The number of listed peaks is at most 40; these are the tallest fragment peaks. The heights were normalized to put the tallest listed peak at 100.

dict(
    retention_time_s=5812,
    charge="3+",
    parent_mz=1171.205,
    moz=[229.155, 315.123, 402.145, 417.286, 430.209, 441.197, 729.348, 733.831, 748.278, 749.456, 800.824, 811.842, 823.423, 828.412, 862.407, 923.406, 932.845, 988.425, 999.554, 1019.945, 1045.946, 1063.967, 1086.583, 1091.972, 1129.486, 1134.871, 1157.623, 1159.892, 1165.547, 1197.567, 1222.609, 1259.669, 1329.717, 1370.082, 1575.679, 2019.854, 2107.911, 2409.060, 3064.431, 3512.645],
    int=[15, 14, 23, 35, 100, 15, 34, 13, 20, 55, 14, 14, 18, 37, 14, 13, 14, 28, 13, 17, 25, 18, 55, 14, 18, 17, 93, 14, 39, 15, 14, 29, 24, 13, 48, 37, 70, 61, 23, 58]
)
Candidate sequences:
1. C(cam)GLVPAMVEQYESELC(cam)STAGATASSYYAVAVVK (90%)
Calculated monoisotopic mass: 3510.6357 Da
Explained intensity: 57%
Bonds covered: 9 of 32
From protein: Serotransferrin (tfa, A0A8D0AFZ3)
Observed mass: 3510.593 Da
Fragment matches: y2-NH3 = 229.155 | b4 = 430.209 | b7 = 729.348 | y7 = 749.456 | y17^2+ = 823.423 | b8 = 828.412 | y9 = 999.554 | y10 = 1086.583 | y11 = 1157.623 | precursor-NH3^3+ = 1165.547 | y13 = 1329.717 | b14-H2O = 1575.679 | b19-H2O = 2107.911 | b23-NH3 = 2409.060 | y29-H2O = 3064.431

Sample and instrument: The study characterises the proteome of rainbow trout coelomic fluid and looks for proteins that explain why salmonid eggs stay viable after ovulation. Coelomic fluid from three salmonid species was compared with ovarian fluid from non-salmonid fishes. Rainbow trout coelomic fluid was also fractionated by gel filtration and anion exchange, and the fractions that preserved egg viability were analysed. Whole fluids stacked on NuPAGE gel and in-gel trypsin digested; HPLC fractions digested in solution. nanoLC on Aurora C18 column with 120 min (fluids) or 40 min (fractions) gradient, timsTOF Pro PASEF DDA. Peptides were produced with trypsin as the protease. Run on timsTOF Pro.